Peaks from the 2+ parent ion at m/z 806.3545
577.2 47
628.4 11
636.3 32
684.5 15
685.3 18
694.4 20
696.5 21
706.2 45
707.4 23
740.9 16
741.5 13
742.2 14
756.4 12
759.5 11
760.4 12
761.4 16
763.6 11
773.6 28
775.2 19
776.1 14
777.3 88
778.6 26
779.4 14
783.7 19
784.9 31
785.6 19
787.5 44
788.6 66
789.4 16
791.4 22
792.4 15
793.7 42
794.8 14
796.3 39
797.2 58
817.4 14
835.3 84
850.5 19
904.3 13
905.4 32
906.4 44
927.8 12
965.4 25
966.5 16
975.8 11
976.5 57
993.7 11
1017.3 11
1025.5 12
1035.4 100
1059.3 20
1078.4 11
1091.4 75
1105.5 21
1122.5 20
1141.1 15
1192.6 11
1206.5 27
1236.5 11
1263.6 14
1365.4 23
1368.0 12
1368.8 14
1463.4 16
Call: YELTEAQAESNEDL, high, 99%
Molecular formula: C67H102N16O30 | Calculated monoisotopic mass: 1610.6948 Da | Mass error: -0.2 ppm | Share of listed intensity explained: 42% | Backbone bonds with an ion: 10 of 13 | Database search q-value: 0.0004 | Precursor neutral mass: 1610.694 Da
Labelled peaks: 1035.4 is b9; 777.3 is y7; 835.3 is b7; 797.2 is precursor-18^2; 976.5 is y9; 577.2 is y5; 706.2 is y6; 906.4 is b8; 905.4 is y8; 636.3 is b5; 1206.5 is y11; 1365.4 is b12; 1105.5 is y10; 1122.5 is b10; 817.4 is b7-18; 1236.5 is b11

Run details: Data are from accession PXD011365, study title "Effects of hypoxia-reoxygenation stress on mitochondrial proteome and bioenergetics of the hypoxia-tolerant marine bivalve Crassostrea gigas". The sample originates from Magallana gigas. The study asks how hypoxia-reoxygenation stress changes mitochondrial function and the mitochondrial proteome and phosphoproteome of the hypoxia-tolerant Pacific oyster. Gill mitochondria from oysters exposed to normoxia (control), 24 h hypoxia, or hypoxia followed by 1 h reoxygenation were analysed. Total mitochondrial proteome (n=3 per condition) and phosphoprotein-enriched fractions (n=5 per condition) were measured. Sample conditions: material: gill mitochondria. enzyme=trypsin. Fragmentation type: CID. Fragment masses are of low resolution, good to about 0.5 m/z.